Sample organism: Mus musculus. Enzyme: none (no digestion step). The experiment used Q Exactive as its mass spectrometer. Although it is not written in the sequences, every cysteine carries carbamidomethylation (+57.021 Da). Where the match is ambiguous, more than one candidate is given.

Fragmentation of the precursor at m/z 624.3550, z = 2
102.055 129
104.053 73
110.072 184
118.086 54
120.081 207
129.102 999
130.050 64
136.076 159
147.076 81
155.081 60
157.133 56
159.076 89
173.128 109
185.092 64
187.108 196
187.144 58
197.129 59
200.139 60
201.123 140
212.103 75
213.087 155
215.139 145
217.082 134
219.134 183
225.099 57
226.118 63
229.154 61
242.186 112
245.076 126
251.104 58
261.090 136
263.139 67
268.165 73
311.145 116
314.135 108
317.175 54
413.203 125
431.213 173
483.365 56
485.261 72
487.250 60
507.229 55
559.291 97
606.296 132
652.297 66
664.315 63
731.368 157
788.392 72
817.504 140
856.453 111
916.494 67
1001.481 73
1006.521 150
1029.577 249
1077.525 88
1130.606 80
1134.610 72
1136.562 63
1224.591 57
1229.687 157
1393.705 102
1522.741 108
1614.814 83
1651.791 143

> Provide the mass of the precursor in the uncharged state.
Neutral mass: 1246.695 Da; formula: (m/z − 1.00728) × 2.

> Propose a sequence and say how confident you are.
{"IKKIGYNPDTV": "high, 99%"}

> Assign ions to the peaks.
118.086  y1
219.134  y2
431.213  y4
1006.521  y9
1134.610  y10
242.186  b2
483.365  b4
817.504  b7
1029.577  b9
1130.606  b10
201.123  y2-H2O
413.203  y4-H2O
559.291  y10-NH3^2+
314.135  PDT internal
136.076  Imm-Y

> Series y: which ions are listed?
y1, y2, y4, y9 and y10.